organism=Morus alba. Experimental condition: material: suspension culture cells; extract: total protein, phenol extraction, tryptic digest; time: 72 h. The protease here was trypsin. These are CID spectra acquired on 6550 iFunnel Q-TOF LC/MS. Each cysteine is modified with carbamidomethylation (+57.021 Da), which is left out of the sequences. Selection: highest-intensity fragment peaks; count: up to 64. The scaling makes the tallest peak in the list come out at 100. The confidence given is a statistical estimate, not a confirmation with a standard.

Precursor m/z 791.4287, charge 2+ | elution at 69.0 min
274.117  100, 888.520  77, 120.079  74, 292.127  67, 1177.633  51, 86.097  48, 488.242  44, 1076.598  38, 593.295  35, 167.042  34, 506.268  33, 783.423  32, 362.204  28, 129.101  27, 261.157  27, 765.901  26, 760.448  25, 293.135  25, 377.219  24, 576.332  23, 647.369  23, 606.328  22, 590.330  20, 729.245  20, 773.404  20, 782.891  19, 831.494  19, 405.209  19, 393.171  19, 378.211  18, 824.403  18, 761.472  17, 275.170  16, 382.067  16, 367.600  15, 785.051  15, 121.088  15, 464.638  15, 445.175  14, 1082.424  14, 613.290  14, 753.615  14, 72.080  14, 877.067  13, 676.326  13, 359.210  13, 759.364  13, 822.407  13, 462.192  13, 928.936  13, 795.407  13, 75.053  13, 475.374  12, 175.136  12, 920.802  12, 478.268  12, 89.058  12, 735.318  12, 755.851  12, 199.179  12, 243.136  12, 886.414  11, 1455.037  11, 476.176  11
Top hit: GSFITSTGALATLSGAK [0.99]
Theoretical neutral mass: 1580.8410 Da
Error: +1.2 ppm
Intensity explained: 56%
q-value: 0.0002
Protein match: phosphoenolpyruvate carboxykinase (ATP) (L484_025529, W9RZL3)
Position in protein: 166-182
Order taken from the database: G1-F3, T12-L13, G15-K17
Assigned peaks: 86.097 -> imm(L/I), 120.079 -> imm(F), 129.101 -> y1-H2O, 261.157 -> int. FI, 274.117 -> b3-H2O, 275.170 -> y3, 292.127 -> b3, 362.204 -> y4, 377.219 -> a4, 405.209 -> b4, 478.268 -> a5, 488.242 -> b5-H2O, 506.268 -> b5, 576.332 -> y6, 593.295 -> b6, 647.369 -> y7, 676.326 -> b7-H2O, 760.448 -> y8, 822.407 -> b9, 831.494 -> y9, 888.520 -> y10, 1076.598 -> y12, 1177.633 -> y13